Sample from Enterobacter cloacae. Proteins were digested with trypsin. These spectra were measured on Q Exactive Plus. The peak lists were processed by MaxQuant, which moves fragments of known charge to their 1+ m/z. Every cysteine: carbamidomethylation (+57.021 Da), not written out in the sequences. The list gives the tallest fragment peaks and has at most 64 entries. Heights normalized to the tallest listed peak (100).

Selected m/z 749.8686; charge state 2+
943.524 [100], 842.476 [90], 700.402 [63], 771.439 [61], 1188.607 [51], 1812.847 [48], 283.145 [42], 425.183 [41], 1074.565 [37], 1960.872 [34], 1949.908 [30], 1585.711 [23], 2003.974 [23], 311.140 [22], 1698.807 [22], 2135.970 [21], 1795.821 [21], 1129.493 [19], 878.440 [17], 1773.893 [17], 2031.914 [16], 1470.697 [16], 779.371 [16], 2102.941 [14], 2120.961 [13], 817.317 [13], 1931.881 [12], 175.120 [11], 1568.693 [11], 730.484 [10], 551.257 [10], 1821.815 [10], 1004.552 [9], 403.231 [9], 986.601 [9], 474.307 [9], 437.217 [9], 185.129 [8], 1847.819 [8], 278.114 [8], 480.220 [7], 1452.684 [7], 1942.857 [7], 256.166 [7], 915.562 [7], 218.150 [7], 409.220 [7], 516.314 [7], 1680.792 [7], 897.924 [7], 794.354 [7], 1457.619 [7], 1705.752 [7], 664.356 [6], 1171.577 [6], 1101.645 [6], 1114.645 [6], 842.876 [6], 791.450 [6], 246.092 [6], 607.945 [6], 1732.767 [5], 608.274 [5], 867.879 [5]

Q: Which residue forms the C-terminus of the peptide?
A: R, arginine.

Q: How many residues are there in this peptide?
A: The peptide is 13 residues long.

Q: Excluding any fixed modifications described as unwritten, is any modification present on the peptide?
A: No, none.

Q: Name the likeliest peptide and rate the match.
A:
  FYNMTAAPESLVR 0.99

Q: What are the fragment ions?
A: y1 +R 175.120, y4 +SLV 474.307, y6 +PE 700.402, y7 +A 771.439, y8 +A 842.476, y9 +T 943.524, y10 +M 1074.565, y11 +N 1188.607, b2 +FY 311.140, b3 +N 425.183, y11-NH3 1171.577, a2 283.145, internal NM 246.092, internal YN 278.114